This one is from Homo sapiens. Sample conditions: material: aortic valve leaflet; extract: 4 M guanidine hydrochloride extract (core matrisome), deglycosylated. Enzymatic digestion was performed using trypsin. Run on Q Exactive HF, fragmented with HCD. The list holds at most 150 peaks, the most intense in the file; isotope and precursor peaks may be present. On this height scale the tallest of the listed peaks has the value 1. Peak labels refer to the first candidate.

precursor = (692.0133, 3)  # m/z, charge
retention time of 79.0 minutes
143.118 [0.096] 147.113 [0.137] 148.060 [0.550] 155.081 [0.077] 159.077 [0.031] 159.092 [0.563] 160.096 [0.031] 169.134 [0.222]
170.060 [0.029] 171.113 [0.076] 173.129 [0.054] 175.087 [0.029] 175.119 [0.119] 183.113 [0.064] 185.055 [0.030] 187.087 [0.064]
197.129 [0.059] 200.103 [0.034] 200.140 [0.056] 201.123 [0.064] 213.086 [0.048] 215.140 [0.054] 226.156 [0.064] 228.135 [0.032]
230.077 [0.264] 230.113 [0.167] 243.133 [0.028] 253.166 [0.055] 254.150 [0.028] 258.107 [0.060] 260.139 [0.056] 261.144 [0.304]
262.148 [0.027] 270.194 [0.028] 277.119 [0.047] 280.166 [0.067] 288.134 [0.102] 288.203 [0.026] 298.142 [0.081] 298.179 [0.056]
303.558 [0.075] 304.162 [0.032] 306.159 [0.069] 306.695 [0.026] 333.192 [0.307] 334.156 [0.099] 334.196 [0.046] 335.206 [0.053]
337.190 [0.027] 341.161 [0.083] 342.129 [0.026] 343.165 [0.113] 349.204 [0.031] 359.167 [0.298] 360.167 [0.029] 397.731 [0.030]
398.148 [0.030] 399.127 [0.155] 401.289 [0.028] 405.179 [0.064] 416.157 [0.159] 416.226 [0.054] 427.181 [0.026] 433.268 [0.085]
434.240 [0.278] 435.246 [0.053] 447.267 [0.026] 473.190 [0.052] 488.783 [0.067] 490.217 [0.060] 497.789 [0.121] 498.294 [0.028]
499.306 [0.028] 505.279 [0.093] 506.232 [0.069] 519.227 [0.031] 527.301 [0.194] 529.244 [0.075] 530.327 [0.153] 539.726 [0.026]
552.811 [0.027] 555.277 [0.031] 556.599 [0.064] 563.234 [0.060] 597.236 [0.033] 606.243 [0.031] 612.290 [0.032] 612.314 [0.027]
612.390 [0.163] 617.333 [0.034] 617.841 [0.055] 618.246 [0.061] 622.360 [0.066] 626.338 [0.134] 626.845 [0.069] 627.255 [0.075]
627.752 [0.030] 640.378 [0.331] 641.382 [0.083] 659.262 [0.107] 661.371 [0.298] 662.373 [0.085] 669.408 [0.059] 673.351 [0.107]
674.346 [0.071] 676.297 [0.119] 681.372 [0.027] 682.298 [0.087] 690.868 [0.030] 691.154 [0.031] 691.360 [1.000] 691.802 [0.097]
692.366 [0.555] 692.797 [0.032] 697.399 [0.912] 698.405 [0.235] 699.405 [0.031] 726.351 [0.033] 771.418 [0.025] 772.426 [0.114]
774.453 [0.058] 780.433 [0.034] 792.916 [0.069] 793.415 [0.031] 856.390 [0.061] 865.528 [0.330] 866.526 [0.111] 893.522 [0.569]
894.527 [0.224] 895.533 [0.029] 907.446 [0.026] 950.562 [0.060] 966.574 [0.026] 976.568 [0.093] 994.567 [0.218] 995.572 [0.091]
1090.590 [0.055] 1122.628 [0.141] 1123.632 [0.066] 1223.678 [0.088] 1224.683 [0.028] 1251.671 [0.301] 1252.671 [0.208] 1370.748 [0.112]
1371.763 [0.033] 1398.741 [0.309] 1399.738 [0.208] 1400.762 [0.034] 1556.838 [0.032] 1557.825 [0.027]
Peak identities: y1 +E at 148.060; y2 +L at 261.144; y4 +DN at 490.217; y5 +W at 676.297; b2 +LR at 270.194; b4 +EQ at 527.301; b5 +L at 640.378; b6 +G at 697.399; b6 2+ at 349.204; b7 2+ +P at 397.731; b8 +V at 893.522; b8 2+ at 447.267; b9 +T at 994.567; b9 2+ at 497.789; b10 +Q at 1122.628; b11 +E at 1251.671; b11 2+ at 626.338; b12 +F at 1398.741; b13 2+ +W at 792.916; b15 2+ +DN at 907.446; y2-H2O at 243.133; y4-NH3 at 473.190; y5-NH3 at 659.262; b2-NH3 at 253.166; b9-H2O at 976.568; b9-H2O 2+ at 488.783; b10-H2O 2+ at 552.811; b11-H2O 2+ at 617.333; a6 at 669.408; a8 at 865.528; a9 at 966.574; a11 at 1223.678; a12 at 1370.748; internal LG-CO at 143.118; internal GP at 155.081; internal PV-CO at 169.134; internal LG at 171.113; internal VT-CO at 173.129; internal VT-H2O at 183.113; internal PV at 197.129; internal NL-CO at 200.140; internal VT at 201.123; internal NL at 228.135; internal DN at 230.077; internal TQ at 230.113; internal GPV at 254.150; internal EQ at 258.107; internal EF at 277.119; internal PVT-H2O at 280.166; internal PVT at 298.179; internal FW-CO at 306.159; internal FW at 334.156; internal DNL at 343.165; internal QEF at 405.179; internal WDN at 416.157; internal WDNL at 529.244; internal PVTQE at 555.277; immonium W at 159.092; immonium W isotope at 160.096; y2 isotope at 262.148; b9 2+ isotope at 498.294; b11 2+ isotope at 626.845; b5 isotope at 641.382; b6 isotope at 698.405; b6 2nd isotope at 699.405; b13 2+ isotope at 793.415; a8 isotope at 866.526; b8 isotope at 894.527; b8 2nd isotope at 895.533; b9 isotope at 995.572; b10 isotope at 1123.632; a11 isotope at 1224.683; b11 isotope at 1252.671; b12 isotope at 1399.738
Proposed sequence: LREQLGPVTQEFWDNLE (confidence 0.99)
Theoretical neutral mass: 2073.0167 Da | Intensity explained: 59% | Source protein: Apolipoprotein A-I (APOA1, P02647) | Residues: 84-100 | Organism: Homo sapiens | Observed mass: 2073.018 Da | Cleavage: one end was not made by the enzyme